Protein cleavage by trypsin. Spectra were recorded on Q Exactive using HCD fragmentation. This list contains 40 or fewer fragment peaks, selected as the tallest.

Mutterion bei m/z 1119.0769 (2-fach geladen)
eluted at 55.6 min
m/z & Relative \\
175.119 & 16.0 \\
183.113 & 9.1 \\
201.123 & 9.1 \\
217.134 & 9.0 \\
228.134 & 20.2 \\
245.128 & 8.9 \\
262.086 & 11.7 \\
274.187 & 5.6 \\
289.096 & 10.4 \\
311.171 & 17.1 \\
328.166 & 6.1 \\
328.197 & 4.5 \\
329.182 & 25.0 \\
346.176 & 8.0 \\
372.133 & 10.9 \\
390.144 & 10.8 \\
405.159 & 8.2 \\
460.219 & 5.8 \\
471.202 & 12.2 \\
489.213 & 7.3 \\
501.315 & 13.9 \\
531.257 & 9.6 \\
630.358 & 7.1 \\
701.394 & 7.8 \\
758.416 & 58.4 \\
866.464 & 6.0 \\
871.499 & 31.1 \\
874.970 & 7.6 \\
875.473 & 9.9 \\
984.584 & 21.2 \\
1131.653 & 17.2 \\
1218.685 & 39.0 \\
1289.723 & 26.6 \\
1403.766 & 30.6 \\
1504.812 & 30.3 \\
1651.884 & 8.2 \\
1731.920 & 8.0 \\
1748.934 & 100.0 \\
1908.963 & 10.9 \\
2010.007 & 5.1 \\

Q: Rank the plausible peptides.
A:
* GAVTC(cam)PFTNASFLIGAENLVR | 0.99

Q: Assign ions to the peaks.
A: [(175.119, "y1 +R"), (274.187, "y2 +V"), (501.315, "y4 +NL"), (630.358, "y5 +E"), (701.394, "y6 +A"), (758.416, "y7 +G"), (871.499, "y8 +I"), (984.584, "y9 +L"), (1131.653, "y10 +F"), (1218.685, "y11 +S"), (1289.723, "y12 +A"), (1403.766, "y13 +N"), (1504.812, "y14 +T"), (1651.884, "y15 +F"), (1748.934, "y16 +P"), (874.970, "y16^2"), (1908.963, "y17 +C(cam)"), (2010.007, "y18 +T"), (228.134, "b3 +GAV"), (329.182, "b4 +T"), (489.213, "b5 +C(cam)"), (1731.920, "y16-17"), (866.464, "y16-17^2"), (311.171, "b4-18"), (471.202, "b5-18"), (183.113, "int VT-18"), (201.123, "int VT"), (217.134, "int PF-28"), (245.128, "int PF"), (262.086, "int TC(cam)"), (328.166, "int PFT-18"), (346.176, "int PFT"), (405.159, "int C(cam)PF"), (460.219, "int PFTN"), (531.257, "int PFTNA"), (875.473, "y16^2+i")]